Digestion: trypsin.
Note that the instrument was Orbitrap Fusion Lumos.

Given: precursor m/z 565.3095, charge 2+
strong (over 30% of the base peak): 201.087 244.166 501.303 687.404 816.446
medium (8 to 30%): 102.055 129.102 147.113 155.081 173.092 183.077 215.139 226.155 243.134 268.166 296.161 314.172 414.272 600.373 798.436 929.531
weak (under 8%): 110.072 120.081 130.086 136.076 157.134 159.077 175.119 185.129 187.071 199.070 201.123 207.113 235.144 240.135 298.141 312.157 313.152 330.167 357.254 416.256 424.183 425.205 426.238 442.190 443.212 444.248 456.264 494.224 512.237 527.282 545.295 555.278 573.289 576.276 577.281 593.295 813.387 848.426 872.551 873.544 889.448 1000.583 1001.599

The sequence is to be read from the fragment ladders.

Precursor m/z 565.3095 at 2+ works out to 1128.604 Da neutral mass.

For the y series, read from the C-terminus and start from water plus a proton (19.018):
y1 147.113: +128.095 = K
y2 244.166: +97.053 = P
y4 414.272: +170.106 = a gap that fits A + V, or G + L/I (order open)
y5 501.303: +87.031 = S
y6 600.373: +99.070 = V
y7 687.404: +87.031 = S
y8 816.446: +129.042 = E
y9 929.531: +113.085 = L/I
Mass difference, last y ion to MH+: 200.08 = a gap that fits A + E (order open)

b series, read from the N-terminus, beginning at a proton (1.007):
b2 201.087: +200.080 = a gap that fits A + E (order open)
b3 314.172: +113.085 = L/I
b4 443.212: +129.040 = E

Sequence with mass gaps: (200.080 Da)LESVS(170.106 Da)PK. Any L could be I.

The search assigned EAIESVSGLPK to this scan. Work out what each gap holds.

EA accounts for the 200.080 gap (calc. 200.080).
GL accounts for the 170.106 gap (calc. 170.106).
Whole peptide: calculated 1128.603 Da, measured 1128.604.

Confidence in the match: 0.99
Ion assignments:
102.055	a1
129.102	y1-18
130.086	y1-17
147.113	y1
157.134	internal-AI-28
173.092	a2
183.077	b2-18
185.129	internal-AI
201.087	b2
215.139	internal-IE-28
226.155	y2-18
243.134	internal-IE
244.166	y2
268.166	internal-GLP
296.161	b3-18
312.157	internal-IES-18
314.172	b3
330.167	internal-IES
414.272	y4
425.205	b4-18
443.212	b4
456.264	y9-18(2+)
501.303	y5
512.237	b5-18
600.373	y6
687.404	y7
798.436	y8-18
816.446	y8
929.531	y9